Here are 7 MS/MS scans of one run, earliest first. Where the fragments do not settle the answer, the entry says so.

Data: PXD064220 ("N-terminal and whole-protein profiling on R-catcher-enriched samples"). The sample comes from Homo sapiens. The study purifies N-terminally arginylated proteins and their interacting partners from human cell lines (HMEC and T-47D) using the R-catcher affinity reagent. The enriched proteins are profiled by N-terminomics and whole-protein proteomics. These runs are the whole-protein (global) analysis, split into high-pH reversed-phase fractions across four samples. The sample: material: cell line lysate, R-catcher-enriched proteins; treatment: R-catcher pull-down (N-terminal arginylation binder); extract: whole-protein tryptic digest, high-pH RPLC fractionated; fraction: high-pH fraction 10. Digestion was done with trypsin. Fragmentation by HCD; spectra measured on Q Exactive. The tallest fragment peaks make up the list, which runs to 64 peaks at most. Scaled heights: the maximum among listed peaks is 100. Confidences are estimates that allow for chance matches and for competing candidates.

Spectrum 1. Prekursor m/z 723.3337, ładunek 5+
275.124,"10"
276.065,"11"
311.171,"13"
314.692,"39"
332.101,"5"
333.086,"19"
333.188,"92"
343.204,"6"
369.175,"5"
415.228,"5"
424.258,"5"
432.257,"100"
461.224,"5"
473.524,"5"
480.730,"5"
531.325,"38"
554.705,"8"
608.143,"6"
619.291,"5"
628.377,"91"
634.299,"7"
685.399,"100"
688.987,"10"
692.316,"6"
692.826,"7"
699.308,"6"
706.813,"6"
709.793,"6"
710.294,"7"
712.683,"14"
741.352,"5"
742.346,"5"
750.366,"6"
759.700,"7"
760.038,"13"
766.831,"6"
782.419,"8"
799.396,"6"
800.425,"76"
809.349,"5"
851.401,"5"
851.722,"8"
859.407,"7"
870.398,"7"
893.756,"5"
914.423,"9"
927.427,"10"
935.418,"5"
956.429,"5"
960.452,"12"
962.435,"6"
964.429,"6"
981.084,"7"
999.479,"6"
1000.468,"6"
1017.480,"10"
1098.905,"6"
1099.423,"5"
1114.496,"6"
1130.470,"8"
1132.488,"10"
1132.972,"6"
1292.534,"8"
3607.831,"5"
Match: DHRPPC[+57.0215]AQEAPRNMVHPNVIC[+57.0215]DGC[+57.0215]N[+0.9840]GPVVGTR isolated at M+1
Confidence: 0.90
Next best: nothing close
Fragment matches: 685.399 [y7], 432.257 [y4], 333.188 [y3], 628.377 [y6], 800.425 [y8], 314.692 [y6^2], 531.325 [y5], 333.086 [C[+57.0215]DG internal], 311.171 [PNV internal], 960.452 [y9], 276.065 [C[+57.0215]D internal], 1017.480 [y10], 1292.534 [y12], 782.419 [y8-H2O], 699.308 [PNVIC[+57.0215]D internal], 1114.496 [y11-H2O], 343.204 [y7^2], 962.435 [b8], 424.258 [PNVI internal], 480.730 [y9^2], 415.228 [y4-NH3], 369.175 [N[+0.9840]GPV internal]

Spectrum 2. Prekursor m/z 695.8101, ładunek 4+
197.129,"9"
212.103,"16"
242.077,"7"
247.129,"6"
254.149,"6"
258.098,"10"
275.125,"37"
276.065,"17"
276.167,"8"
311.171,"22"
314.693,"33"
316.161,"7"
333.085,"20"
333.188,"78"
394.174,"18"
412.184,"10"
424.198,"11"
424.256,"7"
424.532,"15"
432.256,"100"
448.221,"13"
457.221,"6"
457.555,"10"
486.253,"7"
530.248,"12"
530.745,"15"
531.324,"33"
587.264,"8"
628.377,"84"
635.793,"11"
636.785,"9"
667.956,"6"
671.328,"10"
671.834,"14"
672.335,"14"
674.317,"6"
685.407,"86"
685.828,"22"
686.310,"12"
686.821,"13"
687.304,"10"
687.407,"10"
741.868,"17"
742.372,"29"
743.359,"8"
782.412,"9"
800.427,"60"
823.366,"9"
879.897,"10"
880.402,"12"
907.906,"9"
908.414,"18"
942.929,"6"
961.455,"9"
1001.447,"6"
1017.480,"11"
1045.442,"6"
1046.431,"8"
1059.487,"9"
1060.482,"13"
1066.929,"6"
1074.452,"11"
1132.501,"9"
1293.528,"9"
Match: not identified

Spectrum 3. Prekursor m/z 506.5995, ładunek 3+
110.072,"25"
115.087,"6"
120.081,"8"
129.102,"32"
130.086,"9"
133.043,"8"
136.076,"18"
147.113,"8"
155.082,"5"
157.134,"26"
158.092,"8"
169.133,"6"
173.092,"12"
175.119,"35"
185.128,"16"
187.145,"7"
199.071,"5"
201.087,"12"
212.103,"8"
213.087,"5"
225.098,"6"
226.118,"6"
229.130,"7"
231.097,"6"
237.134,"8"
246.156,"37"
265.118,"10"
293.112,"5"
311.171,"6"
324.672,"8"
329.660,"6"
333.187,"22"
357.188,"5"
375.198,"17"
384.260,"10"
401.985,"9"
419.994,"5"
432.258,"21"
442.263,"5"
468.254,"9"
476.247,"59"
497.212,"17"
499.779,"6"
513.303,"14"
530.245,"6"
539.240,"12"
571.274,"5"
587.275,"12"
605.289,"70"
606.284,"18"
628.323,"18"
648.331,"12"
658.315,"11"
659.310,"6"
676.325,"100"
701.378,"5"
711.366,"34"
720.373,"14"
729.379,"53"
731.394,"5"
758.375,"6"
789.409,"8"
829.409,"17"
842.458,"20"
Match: KAALEDTLAETEAR
Confidence: 0.99
Next best: nothing close
Fragment matches: 676.325 [y6], 605.289 [y5], 476.247 [y4], 729.379 [b7], 246.156 [y2], 175.119 [y1], 711.366 [b7-H2O], 157.134 [AL-CO internal], 842.458 [b8], 628.323 [b6], 375.198 [y3], 185.128 [AL internal], 513.303 [b5], 201.087 [AE internal], 173.092 [AE-CO internal], 587.275 [y5-H2O], 658.315 [y6-H2O], 384.260 [b4], 158.092 [y1-NH3], 789.409 [y7], 229.130 [y2-NH3], 329.660 [y6-H2O^2], 231.097 [ET internal], 213.087 [ET-H2O internal], 357.188 [y3-H2O], 701.378 [a7]

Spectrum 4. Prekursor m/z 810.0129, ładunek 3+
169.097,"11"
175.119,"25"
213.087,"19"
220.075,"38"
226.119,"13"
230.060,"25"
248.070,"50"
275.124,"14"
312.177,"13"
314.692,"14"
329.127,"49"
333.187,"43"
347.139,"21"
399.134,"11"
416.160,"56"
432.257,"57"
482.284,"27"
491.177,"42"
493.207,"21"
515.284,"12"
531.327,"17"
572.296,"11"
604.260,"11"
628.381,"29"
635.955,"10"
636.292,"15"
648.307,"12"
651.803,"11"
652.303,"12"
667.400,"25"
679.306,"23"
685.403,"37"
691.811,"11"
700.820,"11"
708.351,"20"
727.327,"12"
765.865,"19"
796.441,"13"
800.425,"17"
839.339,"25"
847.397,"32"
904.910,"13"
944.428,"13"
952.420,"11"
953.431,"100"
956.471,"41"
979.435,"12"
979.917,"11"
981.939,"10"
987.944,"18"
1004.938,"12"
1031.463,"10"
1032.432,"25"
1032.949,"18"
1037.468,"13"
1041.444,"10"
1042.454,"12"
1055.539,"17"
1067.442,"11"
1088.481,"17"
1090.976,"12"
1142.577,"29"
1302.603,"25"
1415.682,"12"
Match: C[+57.0215]SVC[+57.0215]P[+15.9949]DYDLC[+57.0215]SVC[+57.0215]EGKGLHR
Confidence: 0.90
Next best: nothing close
Fragment matches: 248.070 [b2], 329.127 [b3-H2O], 956.471 [y8], 220.075 [a2], 847.397 [y14^2], 1142.577 [y10], 482.284 [y4], 1032.432 [y17-H2O^2], 1302.603 [y11], 667.400 [y6], 175.119 [y1], 230.060 [b2-H2O], 347.139 [b3], 708.351 [y12^2], 765.865 [y13^2], 1055.539 [y9], 904.910 [y15^2], 796.441 [y7], 312.177 [y2], 652.303 [y11^2 M+1], 1415.682 [y12], 1090.976 [y18^2], 651.803 [y11^2], 952.420 [y16-H2O^2], 1041.444 [y17^2]

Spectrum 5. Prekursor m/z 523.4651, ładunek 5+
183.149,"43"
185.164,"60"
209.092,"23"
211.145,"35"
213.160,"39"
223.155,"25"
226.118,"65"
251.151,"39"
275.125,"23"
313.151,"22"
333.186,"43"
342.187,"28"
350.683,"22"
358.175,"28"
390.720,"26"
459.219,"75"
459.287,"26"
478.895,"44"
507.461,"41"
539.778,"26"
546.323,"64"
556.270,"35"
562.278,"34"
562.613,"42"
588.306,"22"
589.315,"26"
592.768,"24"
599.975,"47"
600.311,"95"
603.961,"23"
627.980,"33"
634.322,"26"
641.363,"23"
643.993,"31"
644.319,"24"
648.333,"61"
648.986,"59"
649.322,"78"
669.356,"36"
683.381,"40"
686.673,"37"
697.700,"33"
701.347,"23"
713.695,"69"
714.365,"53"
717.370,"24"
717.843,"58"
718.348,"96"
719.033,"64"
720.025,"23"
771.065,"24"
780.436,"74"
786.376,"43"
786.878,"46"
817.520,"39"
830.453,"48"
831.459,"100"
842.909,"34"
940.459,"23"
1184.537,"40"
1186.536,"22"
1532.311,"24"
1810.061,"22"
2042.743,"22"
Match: [+27.9949]-TSNKPLM[+15.9949]IIHHLDEC[+57.0215]PHSQALK
Confidence: 0.75
Next best: TS[+27.9949]NKPLM[+15.9949]IIHHLDEC[+57.0215]PHSQALK 0.05; T[+27.9949]SNKPLM[+15.9949]IIHHLDEC[+57.0215]PHSQALK 0.05
Fragment matches for the leading candidate: 718.348 [y12^2 M+1], 600.311 [y15^3 M+1], 649.322 [y11^2], 459.219 [b4], 780.436 [y7], 546.323 [y5], 719.033 [y18^3], 648.986 [y16^3], 717.843 [y12^2], 599.975 [y15^3], 786.878 [y13^2 M+1], 478.895 [y12^3], 333.186 [y6-H2O^2], 786.376 [y13^2], 562.613 [y14^3 M+1], 1184.537 [y10], 683.381 [y6], 686.673 [y17^3], 669.356 [b6], 556.270 [b5], 562.278 [y14^3], 842.909 [y14^2], 390.720 [y7^2], 459.287 [y4], 592.768 [y10^2], 644.319 [b16^3], 940.459 [y8], 641.363 [a6]

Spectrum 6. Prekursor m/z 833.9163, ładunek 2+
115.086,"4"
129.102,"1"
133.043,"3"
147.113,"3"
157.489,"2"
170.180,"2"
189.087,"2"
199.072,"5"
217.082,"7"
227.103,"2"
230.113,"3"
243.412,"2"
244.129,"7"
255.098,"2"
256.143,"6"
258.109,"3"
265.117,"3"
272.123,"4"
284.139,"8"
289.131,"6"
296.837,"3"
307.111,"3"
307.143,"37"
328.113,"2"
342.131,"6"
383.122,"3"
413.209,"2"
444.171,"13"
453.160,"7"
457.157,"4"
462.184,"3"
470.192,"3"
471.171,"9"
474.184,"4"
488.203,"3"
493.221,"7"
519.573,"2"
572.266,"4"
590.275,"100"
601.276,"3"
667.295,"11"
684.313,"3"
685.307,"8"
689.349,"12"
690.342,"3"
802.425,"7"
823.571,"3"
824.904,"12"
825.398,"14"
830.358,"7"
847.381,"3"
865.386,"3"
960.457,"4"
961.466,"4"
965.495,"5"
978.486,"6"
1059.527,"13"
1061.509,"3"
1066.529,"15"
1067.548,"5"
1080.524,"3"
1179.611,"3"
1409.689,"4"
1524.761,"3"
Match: QE[+14.0157]SEITYLVPWC[+57.0215]K
Confidence: 0.70
Next best: QESE[+14.0157]ITYLVPWC[+57.0215]K 0.20
Fragment matches for the leading candidate: 590.275 [y4], 307.143 [y2], 1066.529 [y8], 825.398 [p-NH3^2], 1059.527 [b9-H2O], 444.171 [PWC[+57.0215] internal], 689.349 [y5], 824.904 [p-H2O^2], 471.171 [b4-NH3], 685.307 [b6-NH3], 284.139 [PW internal], 802.425 [y6], 217.082 [SE internal], 493.221 [y3], 244.129 [a2], 342.131 [b3-NH3], 256.143 [PW-CO internal], 978.486 [b8], 289.131 [y2-H2O], 199.072 [SE-H2O internal], 965.495 [y7], 572.266 [y4-H2O], 961.466 [b8-NH3], 272.123 [b2], 960.457 [b8-H2O], 1179.611 [y9], 865.386 [b7], 470.192 [b4-H2O], 684.313 [b6-H2O], 847.381 [b7-H2O], 601.276 [b5], 133.043 [imm(C(cam))], 488.203 [b4], 147.113 [y1], 265.117 [TY internal], 189.087 [SE-CO internal], 255.098 [b2-NH3], 129.102 [y1-H2O]

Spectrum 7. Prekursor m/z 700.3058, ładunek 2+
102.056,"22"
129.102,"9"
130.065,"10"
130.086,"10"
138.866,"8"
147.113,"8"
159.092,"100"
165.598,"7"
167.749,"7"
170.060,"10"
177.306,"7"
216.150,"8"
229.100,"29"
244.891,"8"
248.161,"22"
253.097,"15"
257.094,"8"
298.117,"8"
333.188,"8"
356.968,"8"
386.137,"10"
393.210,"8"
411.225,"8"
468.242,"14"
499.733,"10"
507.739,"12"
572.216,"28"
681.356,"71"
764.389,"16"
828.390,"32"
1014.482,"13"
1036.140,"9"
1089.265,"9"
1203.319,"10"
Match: C[+39.9949]IEWM[+15.9949]GGVGYTK
Confidence: 0.75
Next best: nothing close
Fragment matches: 159.092 [imm(W)], 681.356 [y7], 828.390 [y8], 229.100 [a2], 572.216 [b4], 248.161 [y2], 102.056 [imm(E)], 764.389 [y8-CH4SO], 468.242 [y4], 507.739 [y9^2], 386.137 [b3], 130.086 [y1-NH3], 129.102 [y1-H2O], 411.225 [y3], 393.210 [y3-H2O], 257.094 [b2], 147.113 [y1]